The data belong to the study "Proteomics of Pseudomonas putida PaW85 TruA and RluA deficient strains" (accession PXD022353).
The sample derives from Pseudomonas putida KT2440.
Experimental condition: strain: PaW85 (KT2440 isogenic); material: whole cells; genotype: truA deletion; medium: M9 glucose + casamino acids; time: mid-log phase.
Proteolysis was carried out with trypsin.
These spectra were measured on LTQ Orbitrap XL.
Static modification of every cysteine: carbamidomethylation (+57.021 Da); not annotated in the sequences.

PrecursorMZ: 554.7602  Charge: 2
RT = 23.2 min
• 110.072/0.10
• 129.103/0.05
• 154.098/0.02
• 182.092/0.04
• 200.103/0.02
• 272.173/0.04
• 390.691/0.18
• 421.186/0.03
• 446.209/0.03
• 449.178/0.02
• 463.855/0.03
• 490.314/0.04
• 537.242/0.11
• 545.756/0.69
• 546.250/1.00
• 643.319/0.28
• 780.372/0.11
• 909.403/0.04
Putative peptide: QAEHGENAPR, highly likely
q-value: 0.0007; Protein: Nuclease SbcCD subunit C (sbcC, Q88LB1); Position in protein: 360-369; Protein's organism: Pseudomonas putida; Residues whose order the peaks leave open: Q1-A2, G5-A8, P9-R10
Annotation: precursor-NH3(2+) (546.250) | precursor-H2O(2+) (545.756) | y(6) (643.319) | y(7)(2+) (390.691) | y(7) (780.372) | immonium H (110.072) | y(2) (272.173) | b(2)-H2O (182.092) | y(8) (909.403) | y(8)-H2O(2+) (446.209) | b(4)-NH3 (449.178) | b(2) (200.103)